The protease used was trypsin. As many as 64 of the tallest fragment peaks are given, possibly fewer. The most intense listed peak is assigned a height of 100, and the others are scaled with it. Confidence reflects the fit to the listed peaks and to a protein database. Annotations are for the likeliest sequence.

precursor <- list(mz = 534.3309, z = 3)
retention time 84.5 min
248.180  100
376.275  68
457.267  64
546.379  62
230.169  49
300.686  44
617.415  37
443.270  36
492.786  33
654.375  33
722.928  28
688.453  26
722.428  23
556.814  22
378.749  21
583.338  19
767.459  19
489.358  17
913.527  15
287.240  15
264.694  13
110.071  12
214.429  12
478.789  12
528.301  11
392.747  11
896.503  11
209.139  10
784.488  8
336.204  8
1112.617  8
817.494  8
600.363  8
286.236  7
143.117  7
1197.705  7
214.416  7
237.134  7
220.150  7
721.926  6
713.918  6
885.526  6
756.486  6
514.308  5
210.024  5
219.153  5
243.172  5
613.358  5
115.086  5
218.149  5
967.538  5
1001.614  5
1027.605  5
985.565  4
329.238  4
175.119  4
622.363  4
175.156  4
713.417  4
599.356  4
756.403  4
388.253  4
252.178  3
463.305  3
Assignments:
- y1, 376.28
- y2, 489.36
- y3, 546.38
- y4, 617.42
- y5, 688.45
- y6, 817.49
- y8, 1001.61
- b1, 329.24
- b2^2+, 243.17
- b3, 600.36
- b3^2+, 300.69
- b4^2+, 336.20
- b5, 784.49
- b5^2+, 392.75
- b6, 913.53
- b6^2+, 457.27
- b7^2+, 492.79
- b8^2+, 528.30
- b9, 1112.62
- b9^2+, 556.81
- b10^2+, 613.36
- b3-NH3, 583.34
- b4-NH3, 654.38
- b5-NH3, 767.46
- b6-NH3, 896.50
- b7-NH3, 967.54
- a5, 756.49
- a6, 885.53
- intact tag, 230.17
Sequence: [TMT6plex]-VRDALEAAGLK[TMT6plex] (confident, 99%)
Modified residues: a TMT 6/10/11-plex tag on the N-terminus and a TMT 6/10/11-plex tag on K11
Molecular formula: C65[13C]8H127N17[15N]2O20
Error: -0.3 ppm
Matched intensity: 60%
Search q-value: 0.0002
Measured neutral mass: 1599.971 Da
Order taken from the database: none